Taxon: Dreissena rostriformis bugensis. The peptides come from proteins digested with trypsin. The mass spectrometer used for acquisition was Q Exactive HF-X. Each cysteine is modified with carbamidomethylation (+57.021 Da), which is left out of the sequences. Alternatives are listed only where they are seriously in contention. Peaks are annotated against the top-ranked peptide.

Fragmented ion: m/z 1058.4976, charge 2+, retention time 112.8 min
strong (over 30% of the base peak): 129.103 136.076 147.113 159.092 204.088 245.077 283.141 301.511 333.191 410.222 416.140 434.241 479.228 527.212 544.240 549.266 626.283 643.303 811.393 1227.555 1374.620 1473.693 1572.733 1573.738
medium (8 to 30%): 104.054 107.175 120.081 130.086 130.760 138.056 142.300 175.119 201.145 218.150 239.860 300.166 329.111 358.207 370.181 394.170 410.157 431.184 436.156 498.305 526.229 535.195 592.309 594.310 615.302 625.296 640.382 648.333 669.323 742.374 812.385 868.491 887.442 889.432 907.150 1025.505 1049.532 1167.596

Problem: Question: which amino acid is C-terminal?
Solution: The residue is lysine (K).

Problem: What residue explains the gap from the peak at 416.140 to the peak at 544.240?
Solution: For a gap of 128.100, the match is lysine (K), with residue mass 128.095.

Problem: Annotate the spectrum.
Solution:
120.08  imm F
129.10  y1-H2O
130.09  y1-NH3
136.08  imm Y
147.11  y1
159.09  imm W
245.08  b2
300.17  internal NGK
333.19  y2
416.14  b4
434.24  y3
526.23  b5-H2O
527.21  b5-NH3
544.24  b5
549.27  y4
625.30  b6-H2O
626.28  b6-NH3
643.30  b6
648.33  y5
742.37  b7
811.39  y6
889.43  b8
1025.51  y8
1227.56  y10
1374.62  y11
1473.69  y12
1572.73  y13
1573.74  y13 isotope

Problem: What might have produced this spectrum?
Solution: DENGKVVFSDVDYVDTWK
ID confidence: almost certain

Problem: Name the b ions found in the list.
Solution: b2, b4, b5, b6, b7 and b8.

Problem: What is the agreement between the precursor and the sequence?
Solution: The calculated m/z is 1058.4971, so the error is +0.5 ppm.

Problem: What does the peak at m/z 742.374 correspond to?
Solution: For m/z 742.374, the assignment is b7: the first 7 residues (DENGKVV), charge 1+.

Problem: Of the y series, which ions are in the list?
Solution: y1, y2, y3, y4, y5, y6, y8, y10, y11, y12 and y13.